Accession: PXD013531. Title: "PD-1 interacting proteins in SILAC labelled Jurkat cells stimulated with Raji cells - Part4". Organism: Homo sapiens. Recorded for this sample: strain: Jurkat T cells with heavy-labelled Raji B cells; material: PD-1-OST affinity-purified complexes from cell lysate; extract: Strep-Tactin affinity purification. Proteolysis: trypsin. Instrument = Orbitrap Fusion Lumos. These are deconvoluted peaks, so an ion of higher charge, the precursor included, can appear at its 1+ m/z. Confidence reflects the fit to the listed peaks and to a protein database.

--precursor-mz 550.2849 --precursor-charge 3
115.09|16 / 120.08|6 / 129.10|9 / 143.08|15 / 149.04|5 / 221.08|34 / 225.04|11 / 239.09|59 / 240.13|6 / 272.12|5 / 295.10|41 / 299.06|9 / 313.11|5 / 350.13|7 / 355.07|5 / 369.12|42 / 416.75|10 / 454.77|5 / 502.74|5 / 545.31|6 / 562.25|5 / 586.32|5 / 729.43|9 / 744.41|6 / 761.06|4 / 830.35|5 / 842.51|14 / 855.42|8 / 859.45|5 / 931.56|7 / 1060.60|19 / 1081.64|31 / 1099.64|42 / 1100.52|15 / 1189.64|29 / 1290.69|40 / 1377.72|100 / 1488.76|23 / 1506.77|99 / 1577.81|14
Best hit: AAESTEEVSSLR(+10)PPR(+10)
Conf.: high
Close rivals: n/a
Modifications: a heavy SILAC label on R12 and a heavy SILAC label on R15
Formula: C55[13C]12H113N13[15N]8O26
Monoisotopic mass: 1647.8331 Da
Intensity explained: 49%
Bonds covered: 8 of 14
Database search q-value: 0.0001
Neutral mass: 1647.833 Da
Stretches of unproven order: S9-R15
Fragment ions: 416.75 is y7++, 931.56 is y8, 1060.60 is y9, 1189.64 is y10, 1290.69 is y11, 1377.72 is y12, 1506.77 is y13, 1577.81 is y14, 143.08 is b2, 272.12 is b3, 586.32 is y10-H2O++, 1488.76 is y13-H2O, 115.09 is a2